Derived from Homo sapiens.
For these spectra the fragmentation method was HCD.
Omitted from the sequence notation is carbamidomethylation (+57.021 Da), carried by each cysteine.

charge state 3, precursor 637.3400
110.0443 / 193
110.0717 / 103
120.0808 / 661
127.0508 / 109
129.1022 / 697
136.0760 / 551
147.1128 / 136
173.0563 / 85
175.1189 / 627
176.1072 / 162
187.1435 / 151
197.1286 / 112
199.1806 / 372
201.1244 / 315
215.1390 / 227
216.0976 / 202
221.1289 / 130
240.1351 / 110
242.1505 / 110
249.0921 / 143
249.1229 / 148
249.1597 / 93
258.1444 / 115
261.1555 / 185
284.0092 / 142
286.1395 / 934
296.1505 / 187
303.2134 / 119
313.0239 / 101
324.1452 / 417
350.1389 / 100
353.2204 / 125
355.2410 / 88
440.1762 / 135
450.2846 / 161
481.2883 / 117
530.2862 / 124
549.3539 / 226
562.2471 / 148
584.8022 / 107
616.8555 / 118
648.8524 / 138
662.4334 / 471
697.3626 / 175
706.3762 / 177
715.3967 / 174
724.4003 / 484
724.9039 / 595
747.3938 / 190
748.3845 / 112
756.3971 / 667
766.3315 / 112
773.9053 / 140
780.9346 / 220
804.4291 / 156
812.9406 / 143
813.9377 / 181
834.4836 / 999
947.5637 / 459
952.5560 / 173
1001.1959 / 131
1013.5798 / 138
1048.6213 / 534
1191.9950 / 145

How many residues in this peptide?
The peptide is 17 residues long.

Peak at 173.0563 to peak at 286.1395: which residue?
For a gap of 113.0832, the match is leucine or isoleucine (L/I), with residue mass 113.0841.

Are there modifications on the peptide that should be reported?
Yes, the peptide carries oxidation on M8.

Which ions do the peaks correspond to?
y1+ +R 175.1189, y2+ +K 303.2134, y3+ +F 450.2846, y4+ +V 549.3539, y5+ +I 662.4334, y7+ +GD 834.4836, y8+ +L 947.5637, y9+ +T 1048.6213, y11++ +TM(+15.99) 648.8524, y13++ +TN 756.3971, y14++ +I 812.9406, b2+ +GD 173.0563, b3+ +I 286.1395, y11-CH4SO++ 616.8555, y13-CH4SO++ 724.4003, y13-H2O++ 747.3938, y14-NH3++ 804.4291, a3+ 258.1444, IT-CO internal 187.1435, IT-H2O internal 197.1286, IT internal 215.1390, TN internal 216.0976, TM(+15.99) internal 249.0921, TM(+15.99)T internal 350.1389, imm(F) 120.0808, y13-CH4SO++ isotope 724.9039

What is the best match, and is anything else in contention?
GDIITNTM(+15.99)TLGDIVFKR
Confidence: 0.99

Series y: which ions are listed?
y1, y2, y3, y4, y5, y7, y8, y9, y11, y13 and y14.

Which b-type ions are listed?
b2 and b3.

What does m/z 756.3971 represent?
m/z 756.3971 corresponds to y13++, i.e. the last 13 residues (TNTMTLGDIVFKR), charge 2+.

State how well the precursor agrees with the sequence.
The deviation from the calculated m/z of 637.3399 is +0.1 ppm.